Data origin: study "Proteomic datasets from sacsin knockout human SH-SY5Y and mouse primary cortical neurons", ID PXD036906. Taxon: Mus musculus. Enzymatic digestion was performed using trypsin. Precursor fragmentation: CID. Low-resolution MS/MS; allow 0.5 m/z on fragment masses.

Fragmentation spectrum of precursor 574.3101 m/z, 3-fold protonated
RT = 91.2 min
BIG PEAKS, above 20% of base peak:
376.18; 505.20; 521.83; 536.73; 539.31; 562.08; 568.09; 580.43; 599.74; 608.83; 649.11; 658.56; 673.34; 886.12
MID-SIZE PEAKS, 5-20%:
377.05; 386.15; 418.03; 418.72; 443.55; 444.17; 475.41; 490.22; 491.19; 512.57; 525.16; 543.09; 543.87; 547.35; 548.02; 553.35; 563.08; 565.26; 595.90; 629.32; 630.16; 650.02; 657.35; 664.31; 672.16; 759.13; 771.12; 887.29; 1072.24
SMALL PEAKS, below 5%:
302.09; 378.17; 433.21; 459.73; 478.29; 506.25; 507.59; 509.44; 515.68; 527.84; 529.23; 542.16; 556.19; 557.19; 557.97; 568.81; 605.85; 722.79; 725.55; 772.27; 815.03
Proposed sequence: [TMT6plex]-EALEVDWSGEK[TMT6plex] (confidence 0.99)
Backbone bonds with an ion: 8 of 10
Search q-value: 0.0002
From protein: SUMO-activating enzyme subunit 1 (Sae1, Q9R1T2)
Protein positions: 222-232
Neutral mass: 1719.908 Da
Stretches of unproven order: E1-L3
Peak annotations: 376.18 -> y1, 377.05 -> y1 isotope, 386.15 -> b5 2+, 418.03 -> y5 2+, 443.55 -> b6 2+, 505.20 -> y2, 506.25 -> y2 isotope, 536.73 -> b7 2+, 543.09 -> b3, 562.08 -> y3, 563.08 -> y3 isotope, 568.09 -> precursor-H2O 3+, 580.43 -> b8 2+ or y8-H2O 2+, 599.74 -> b9-H2O 2+, 608.83 -> b9 2+, 649.11 -> y4, 650.02 -> y4 isotope, 664.31 -> b10-H2O 2+, 672.16 -> b4, 673.34 -> b10 2+, 771.12 -> b5, 772.27 -> b5 isotope, 886.12 -> b6, 887.29 -> b6 isotope, 1072.24 -> b7